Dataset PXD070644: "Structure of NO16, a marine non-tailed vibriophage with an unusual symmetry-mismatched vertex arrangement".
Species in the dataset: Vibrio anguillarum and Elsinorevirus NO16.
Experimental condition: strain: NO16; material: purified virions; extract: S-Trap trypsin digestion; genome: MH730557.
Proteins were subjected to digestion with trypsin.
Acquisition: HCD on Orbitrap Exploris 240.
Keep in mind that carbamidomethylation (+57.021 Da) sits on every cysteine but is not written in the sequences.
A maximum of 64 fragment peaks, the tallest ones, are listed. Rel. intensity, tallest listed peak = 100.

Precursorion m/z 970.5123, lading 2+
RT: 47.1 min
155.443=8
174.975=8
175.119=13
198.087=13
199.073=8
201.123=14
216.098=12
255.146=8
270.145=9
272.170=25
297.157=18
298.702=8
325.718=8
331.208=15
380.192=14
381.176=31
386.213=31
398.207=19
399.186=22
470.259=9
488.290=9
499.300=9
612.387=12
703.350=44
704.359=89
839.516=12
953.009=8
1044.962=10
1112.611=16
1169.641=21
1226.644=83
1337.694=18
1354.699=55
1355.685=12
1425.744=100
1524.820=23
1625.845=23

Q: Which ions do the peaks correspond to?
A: y1+ = 175.119; y2+ = 272.170; y3+ = 386.213; y4+ = 499.300; y5+ = 612.387; y7+ = 839.516; y10+ = 1112.611; y11+ = 1169.641; y12+ = 1226.644; y13+ = 1354.699; y14+ = 1425.744; y15+ = 1524.820; y16+ = 1625.845; b2+ = 216.098; y2-NH3+ = 255.146; y13-NH3+ = 1337.694; y14-H2O++ = 704.359; b2-H2O+ = 198.087; b2-NH3+ = 199.073; b3-H2O+ = 297.157; b4-H2O+ = 398.207; b4-NH3+ = 399.186; internal VT = 201.123; internal ENLL = 470.259

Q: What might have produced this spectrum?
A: QSVTVAQGGGSENLLINPR, probability 99%

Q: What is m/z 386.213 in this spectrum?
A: The peak at m/z 386.213 is assigned to y3+, which represents the last 3 residues (NPR), charge 1+.

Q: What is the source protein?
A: Uncharacterized protein (EAY07_15825, A0AAW4ALV7, Vibrio anguillarum), residues 14 to 32 (not unique: other genes encoding it, 2).